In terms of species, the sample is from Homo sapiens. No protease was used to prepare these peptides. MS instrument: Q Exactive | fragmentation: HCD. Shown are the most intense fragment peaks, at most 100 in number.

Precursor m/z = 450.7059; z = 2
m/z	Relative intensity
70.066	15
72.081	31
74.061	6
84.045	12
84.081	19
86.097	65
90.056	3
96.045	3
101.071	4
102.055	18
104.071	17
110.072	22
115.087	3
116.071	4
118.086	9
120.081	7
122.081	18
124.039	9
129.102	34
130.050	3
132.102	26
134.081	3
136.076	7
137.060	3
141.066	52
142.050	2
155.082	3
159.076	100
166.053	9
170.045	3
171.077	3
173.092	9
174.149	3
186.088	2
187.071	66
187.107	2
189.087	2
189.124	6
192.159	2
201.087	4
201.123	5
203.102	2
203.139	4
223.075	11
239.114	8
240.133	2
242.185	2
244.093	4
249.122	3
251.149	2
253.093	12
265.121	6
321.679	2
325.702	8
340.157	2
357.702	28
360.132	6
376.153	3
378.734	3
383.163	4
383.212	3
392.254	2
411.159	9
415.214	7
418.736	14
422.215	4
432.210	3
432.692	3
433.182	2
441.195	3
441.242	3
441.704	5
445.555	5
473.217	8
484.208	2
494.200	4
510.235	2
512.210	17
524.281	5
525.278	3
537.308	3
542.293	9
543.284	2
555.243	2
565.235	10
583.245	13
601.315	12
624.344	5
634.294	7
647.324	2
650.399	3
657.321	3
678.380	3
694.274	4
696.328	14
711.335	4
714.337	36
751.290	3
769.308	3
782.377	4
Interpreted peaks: 74.061: T immonium; 84.045: E-H2O immonium; 86.097: L/I immonium; 102.055: E immonium; 110.072: H immonium; 132.102: y1; 159.076: a2; 187.071: b2; 203.139: y2; 244.093: b3; 376.153: b8-H2O++; 411.159: int(GDTH); 441.242: y4; 441.704: parent-H2O++; 524.281: y5-H2O; 542.293: y5; 657.321: y6; 696.328: y7-H2O; 714.337: y7; 751.290: b8-H2O; 769.308: b8
Candidates:
  GEGDTHTAL | confident
PTMs: none
Calculated monoisotopic mass: 899.3985 Da
Precursor mass error: -1.4 ppm
Protein match: DDB1- and CUL4-associated factor 11 (DCAF11, Q8TEB1)
Residues: 249-257
Observed mass: 899.397 Da
Residues whose order the peaks leave open: G1-E2, H6-T7